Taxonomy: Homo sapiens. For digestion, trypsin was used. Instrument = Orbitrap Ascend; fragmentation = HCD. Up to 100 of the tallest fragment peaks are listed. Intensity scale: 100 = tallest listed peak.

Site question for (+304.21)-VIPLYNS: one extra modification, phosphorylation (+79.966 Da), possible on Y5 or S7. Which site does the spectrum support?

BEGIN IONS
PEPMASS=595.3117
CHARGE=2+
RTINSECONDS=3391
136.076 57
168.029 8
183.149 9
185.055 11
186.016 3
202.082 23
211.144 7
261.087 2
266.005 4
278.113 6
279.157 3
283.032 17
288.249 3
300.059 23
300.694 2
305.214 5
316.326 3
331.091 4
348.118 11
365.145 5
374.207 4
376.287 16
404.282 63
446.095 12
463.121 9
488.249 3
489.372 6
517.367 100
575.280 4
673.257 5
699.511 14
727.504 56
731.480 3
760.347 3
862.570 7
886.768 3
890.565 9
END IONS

The ion evidence from y_1+ at 186.016, y_2+ at 300.059 and b_5+ at 890.565 matches a modified S7 and not a modification on Y5. The modification is on S7: (+304.21)-VIPLYNS(+79.97).

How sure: high
Peak annotations: 136.076 = immonium Y | 183.149 = IP-CO internal | 186.016 = y_1+ | 202.082 = y_2-H3PO4+ | 211.144 = IP internal | 278.113 = YN internal | 283.032 = y_2-NH3+ | 300.059 = y_2+ | 305.214 = cleaved tag | 365.145 = y_3-H3PO4+ | 374.207 = PLY internal | 376.287 = a_1+ | 404.282 = b_1+ | 446.095 = y_3-NH3+ | 463.121 = y_3+ | 488.249 = PLYN internal | 489.372 = a_2+ | 517.367 = b_2+ | 575.280 = y_5-H3PO4+ | 673.257 = y_5+ | 699.511 = a_4+ | 727.504 = b_4+ | 862.570 = a_5+ | 890.565 = b_5+